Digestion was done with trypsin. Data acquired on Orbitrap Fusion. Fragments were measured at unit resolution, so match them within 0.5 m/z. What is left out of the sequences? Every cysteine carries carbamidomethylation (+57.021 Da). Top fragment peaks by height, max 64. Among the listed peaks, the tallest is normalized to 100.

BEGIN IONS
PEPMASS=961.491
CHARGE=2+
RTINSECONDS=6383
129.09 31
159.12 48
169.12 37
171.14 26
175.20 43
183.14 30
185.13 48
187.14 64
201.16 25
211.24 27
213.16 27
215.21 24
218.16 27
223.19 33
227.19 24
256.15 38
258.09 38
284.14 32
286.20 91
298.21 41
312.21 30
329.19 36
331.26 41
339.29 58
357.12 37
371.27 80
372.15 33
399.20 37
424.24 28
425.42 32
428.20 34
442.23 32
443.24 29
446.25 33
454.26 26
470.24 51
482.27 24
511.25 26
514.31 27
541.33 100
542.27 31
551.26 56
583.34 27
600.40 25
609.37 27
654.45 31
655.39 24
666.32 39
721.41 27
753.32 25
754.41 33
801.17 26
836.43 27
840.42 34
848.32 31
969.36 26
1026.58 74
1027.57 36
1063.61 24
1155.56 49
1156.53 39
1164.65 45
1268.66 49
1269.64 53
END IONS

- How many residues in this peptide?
  Residues: 19.

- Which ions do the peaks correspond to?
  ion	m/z
y2	218.16
y3	331.26
y4	446.25
y5	609.37
y6	666.32
y7	753.32
y8	840.42
y9	969.36
y10	1026.58
y11	1155.56
y12	1268.66
b2	187.14
b3	286.20
b4	399.20
b5	470.24
b6	541.33
b7	654.45
y1-H2O	129.09
y2-NH3	201.16
b2-H2O	169.12
a2	159.12
a3	258.09
a4	371.27
b6 isotope	542.27
y10 isotope	1027.57
y11 isotope	1156.53

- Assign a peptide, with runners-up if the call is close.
  1. DAVLAALLEGESSGYDLAK	99%

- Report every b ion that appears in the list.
  b2, b3, b4, b5, b6 and b7.

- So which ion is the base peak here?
  m/z 541.33 corresponds to b6, i.e. the first 6 residues (DAVLAA), charge 1+.